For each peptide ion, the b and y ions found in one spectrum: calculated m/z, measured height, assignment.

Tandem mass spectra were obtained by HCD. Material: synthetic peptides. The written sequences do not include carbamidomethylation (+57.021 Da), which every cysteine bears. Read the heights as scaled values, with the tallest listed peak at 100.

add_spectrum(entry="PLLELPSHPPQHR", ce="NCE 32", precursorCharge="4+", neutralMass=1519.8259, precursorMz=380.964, data=[(175.1190, 12, "y1"), (211.1441, 39, "b2"), (257.8051, 1, "y6³⁺"), (269.1483, 5, "y4²⁺"), (312.1779, 5, "y2"), (317.6746, 27, "y5²⁺"), (319.1667, 5, "y8³⁺"), (324.2282, 23, "b3"), (386.2041, 10, "y6²⁺"), (429.7201, 5, "y7²⁺"), (440.2365, 3, "y3"), (453.2708, 27, "b4"), (478.2465, 16, "y8²⁺"), (534.7885, 1, "y9²⁺"), (537.2892, 24, "y4"), (566.3548, 2, "b5"), (599.3098, 1, "y10²⁺"), (634.3420, 100, "y5"), (771.4009, 3, "y6"), (858.4329, 3, "y7"), (955.4857, 1, "y8")])

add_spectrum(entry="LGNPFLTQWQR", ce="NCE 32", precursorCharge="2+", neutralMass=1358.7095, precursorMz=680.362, data=[(171.1128, 18, "b2"), (175.1190, 17, "y1"), (285.1557, 28, "b3"), (303.1775, 12, "y2"), (359.6852, 1, "y5²⁺"), (382.2085, 4, "b4"), (489.2568, 26, "y3"), (489.7614, 2, "y7²⁺"), (529.2769, 14, "b5"), (538.2878, 66, "y8²⁺"), (595.3093, 3, "y9²⁺"), (617.3154, 30, "y4"), (642.3610, 3, "b6"), (718.3631, 100, "y5"), (743.4086, 1, "b7"), (831.4471, 85, "y6"), (871.4672, 1, "b8"), (978.5156, 43, "y7"), (1057.5465, 3, "b9"), (1075.5684, 83, "y8"), (1189.6113, 3, "y9"), (1246.6327, 8, "y10")])

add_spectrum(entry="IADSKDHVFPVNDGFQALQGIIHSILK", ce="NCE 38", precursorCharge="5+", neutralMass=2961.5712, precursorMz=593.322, data=[(147.1128, 48, "y1"), (185.1284, 70, "b2"), (260.1969, 49, "y2"), (300.1554, 16, "b3"), (355.7316, 11, "y6²⁺"), (370.8575, 16, "b10³⁺"), (373.2809, 12, "y3"), (374.5729, 2, "y10³⁺"), (384.1878, 12, "b7²⁺"), (387.1874, 4, "b4"), (433.7220, 30, "b8²⁺"), (440.7844, 28, "y8²⁺"), (441.8946, 4, "b12³⁺"), (460.3130, 57, "y4"), (480.2369, 12, "b13³⁺"), (499.2440, 14, "b14³⁺"), (504.8137, 21, "y9²⁺"), (507.2562, 46, "b9²⁺"), (555.7825, 34, "b10²⁺"), (561.3557, 27, "y10²⁺"), (596.8743, 31, "y11²⁺"), (597.3719, 97, "y5"), (605.3168, 35, "b11²⁺"), (618.3475, 4, "y17³⁺"), (662.3383, 19, "b12²⁺"), (710.4559, 65, "y6"), (719.8517, 10, "b13²⁺"), (734.4377, 12, "y13²⁺"), (748.3624, 35, "b14²⁺"), (762.9485, 3, "y14²⁺"), (767.3682, 21, "b7"), (820.4620, 6, "y15²⁺"), (821.8966, 5, "b15²⁺"), (823.5400, 14, "y7"), (866.4366, 29, "b8"), (880.5615, 100, "y8"), (1008.6201, 27, "y9"), (1013.5051, 58, "b9"), (1121.7041, 15, "y10"), (1192.7412, 8, "y11"), (1209.6262, 7, "b11")])

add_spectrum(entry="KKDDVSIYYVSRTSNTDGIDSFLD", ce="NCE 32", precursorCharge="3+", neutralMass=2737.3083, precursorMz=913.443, data=[(129.1022, 41, "b2²⁺"), (134.0448, 15, "y1"), (247.1288, 100, "y2"), (257.1972, 11, "b2"), (372.2242, 9, "b3"), (394.1973, 7, "y3"), (487.2511, 14, "b4"), (586.3195, 14, "b5"), (673.3515, 11, "b6"), (727.8856, 12, "b12²⁺"), (786.4356, 17, "b7"), (821.9254, 11, "b14²⁺"), (878.9468, 14, "b15²⁺"), (949.4989, 16, "b8"), (986.9842, 22, "b17²⁺"), (1015.4949, 59, "b18²⁺"), (1072.0370, 16, "b19²⁺"), (1112.5623, 10, "b9"), (1129.5504, 16, "b20²⁺"), (1173.0664, 18, "b21²⁺")])

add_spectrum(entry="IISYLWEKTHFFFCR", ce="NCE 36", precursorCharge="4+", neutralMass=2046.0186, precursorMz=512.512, data=[(175.1190, 99, "y1"), (227.1754, 29, "b2"), (335.1496, 9, "y2"), (457.2105, 28, "y6²⁺"), (477.2708, 56, "b4"), (482.2180, 44, "y3"), (507.7343, 9, "y7²⁺"), (571.7819, 42, "y8²⁺"), (629.2864, 75, "y4"), (636.3032, 44, "y9²⁺"), (729.3428, 82, "y10²⁺"), (776.3549, 100, "y5"), (785.8848, 47, "y11²⁺"), (867.4165, 7, "y12²⁺"), (910.9325, 6, "y13²⁺"), (913.4138, 91, "y6"), (1014.4614, 80, "y7"), (1142.5564, 36, "y8"), (1271.5990, 27, "y9")])

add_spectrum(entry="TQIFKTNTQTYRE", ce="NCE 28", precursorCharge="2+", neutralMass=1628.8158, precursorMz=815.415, data=[(230.1135, 100, "b2"), (304.1616, 4, "y2"), (343.1976, 52, "b3"), (467.2249, 5, "y3"), (490.2660, 10, "b4"), (568.2725, 8, "y4"), (570.7858, 13, "y9²⁺"), (618.3610, 3, "b5"), (644.3200, 25, "y10²⁺"), (696.3311, 6, "y5"), (700.8621, 35, "y11²⁺"), (719.4086, 8, "b6"), (741.8886, 8, "b12²⁺"), (764.8914, 6, "y12²⁺"), (797.3788, 10, "y6"), (833.4516, 3, "b7"), (911.4218, 20, "y7"), (934.4993, 2, "b8"), (1012.4694, 54, "y8"), (1062.5579, 1, "b9"), (1140.5643, 30, "y9"), (1163.6055, 1, "b10"), (1287.6328, 35, "y10"), (1326.6688, 1, "b11"), (1400.7168, 15, "y11")])

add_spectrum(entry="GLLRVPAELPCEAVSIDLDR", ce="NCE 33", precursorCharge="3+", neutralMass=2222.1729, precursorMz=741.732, data=[(171.1128, 3, "b2"), (175.1190, 19, "y1"), (290.1459, 3, "y2"), (403.2299, 21, "y3"), (418.7531, 7, "b8²⁺"), (440.2980, 8, "b4"), (475.2951, 7, "b9²⁺"), (518.2569, 14, "y4"), (523.8215, 2, "b10²⁺"), (539.3664, 9, "b5"), (589.2795, 4, "y10²⁺"), (603.8368, 2, "b11²⁺"), (631.3409, 15, "y5"), (637.8059, 47, "y11²⁺"), (694.3480, 3, "y12²⁺"), (703.8766, 4, "b13²⁺"), (707.4563, 9, "b7"), (718.3730, 72, "y6"), (817.4414, 42, "y7"), (836.4988, 100, "b8"), (888.4785, 34, "y8"), (949.5829, 96, "b9"), (1017.5211, 26, "y9"), (1177.5518, 17, "y10"), (1206.6664, 2, "b11"), (1274.6045, 31, "y11"), (1406.7461, 2, "b13")])